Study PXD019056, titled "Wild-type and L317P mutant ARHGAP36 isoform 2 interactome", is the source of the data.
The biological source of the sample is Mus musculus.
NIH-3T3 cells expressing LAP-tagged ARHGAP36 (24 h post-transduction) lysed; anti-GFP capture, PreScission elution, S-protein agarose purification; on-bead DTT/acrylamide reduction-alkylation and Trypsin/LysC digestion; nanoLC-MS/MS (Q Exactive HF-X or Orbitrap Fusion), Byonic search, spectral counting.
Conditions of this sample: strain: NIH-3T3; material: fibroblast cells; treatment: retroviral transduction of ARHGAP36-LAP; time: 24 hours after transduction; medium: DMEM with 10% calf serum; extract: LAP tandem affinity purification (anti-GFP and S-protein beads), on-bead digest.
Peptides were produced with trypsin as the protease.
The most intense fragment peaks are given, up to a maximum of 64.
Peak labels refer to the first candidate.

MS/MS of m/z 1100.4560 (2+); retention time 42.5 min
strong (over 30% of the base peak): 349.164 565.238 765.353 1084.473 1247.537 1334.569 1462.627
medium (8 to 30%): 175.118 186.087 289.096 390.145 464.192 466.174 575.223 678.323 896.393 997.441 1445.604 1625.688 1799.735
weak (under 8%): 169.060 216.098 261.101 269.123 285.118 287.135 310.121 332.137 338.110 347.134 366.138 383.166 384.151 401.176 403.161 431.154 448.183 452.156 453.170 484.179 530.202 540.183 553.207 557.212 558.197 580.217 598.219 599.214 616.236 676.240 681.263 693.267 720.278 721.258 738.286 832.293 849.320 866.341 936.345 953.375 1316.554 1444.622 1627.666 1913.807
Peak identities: y1 = 175.12, y2 = 349.16, y3 = 464.19, y4 = 565.24, y5 = 678.32, y6 = 765.35, y7 = 896.39, y8 = 997.44, y9 = 1084.47, y10 = 1247.54, y11 = 1334.57, y12 = 1462.63, y13 = 1625.69, y14 = 1799.74, b2 = 186.09, b3 = 287.14, b4 = 401.18, b5 = 575.22, b6 = 738.29, b7 = 866.34, b8 = 953.38, y2-NH3 = 332.14, y11-H2O = 1316.55, y12-H2O = 1444.62, y12-NH3 = 1445.60, b2-NH3 = 169.06, b3-H2O = 269.12, b4-H2O = 383.17, b4-NH3 = 384.15, b5-H2O = 557.21, b5-NH3 = 558.20, b6-H2O = 720.28, b6-NH3 = 721.26, b7-NH3 = 849.32, b8-NH3 = 936.35, int. TN = 216.10, int. NC(pam)-CO = 261.10, int. NC(pam) = 289.10, int. TNC(pam) = 390.15, int. NC(pam)Y = 452.16, int. C(pam)YQ = 466.17, int. TNC(pam)Y = 553.21, int. NC(pam)YQ = 580.22
Assignment: GQTNC(pam)YQSYSTMSITDC(pam)R - very strong
Calculated mass: 2198.9031 Da
Share of listed intensity explained: 89%
Bond coverage: 16 of 17
Source protein: Ribonuclease pancreatic (RNASE1, P61823)
Species: Bos taurus
Observed mass: 2198.897 Da
Order not shown by the fragments: G1-Q2